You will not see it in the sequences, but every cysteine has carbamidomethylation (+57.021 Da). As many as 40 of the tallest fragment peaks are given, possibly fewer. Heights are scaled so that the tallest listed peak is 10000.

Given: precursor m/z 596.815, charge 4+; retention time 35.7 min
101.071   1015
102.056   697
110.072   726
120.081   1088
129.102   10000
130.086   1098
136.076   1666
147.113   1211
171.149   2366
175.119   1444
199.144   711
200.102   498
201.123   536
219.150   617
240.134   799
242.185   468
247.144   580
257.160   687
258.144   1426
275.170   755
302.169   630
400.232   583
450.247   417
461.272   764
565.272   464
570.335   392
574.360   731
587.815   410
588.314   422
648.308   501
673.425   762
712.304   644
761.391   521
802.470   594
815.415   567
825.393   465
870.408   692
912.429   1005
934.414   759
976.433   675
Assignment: LKETQSKYEEAM[+15.9949]KEVLSVQK
Match confidence: 0.90
PTMs: oxidation on M12
Formula: C103H174N26O36S
Backbone bonds with an ion: 7 of 19
From protein: Ankycorbin (RAI14, Q9P0K7)
Location: 485-504
Neutral mass: 2383.231 Da
Assignments: 147.113 y1, 275.170 y2, 461.272 y4, 574.360 y5, 673.425 y6, 802.470 y7, 242.185 b2, 129.102 y1-H2O, 130.086 y1-NH3, 257.160 y2-H2O, 258.144 y2-NH3, 101.071 immonium Q, 102.056 immonium E, 136.076 immonium Y

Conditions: The specimen is from Homo sapiens. Recorded for this sample: strain: HUVEC (primary human umbilical vein endothelial cells); material: endothelial cells; treatment: interleukin 1-beta; extract: nuclear protein fraction; method: label-free DDA, Q Exactive. Proteolytic enzyme: trypsin. Fragmentation used: HCD.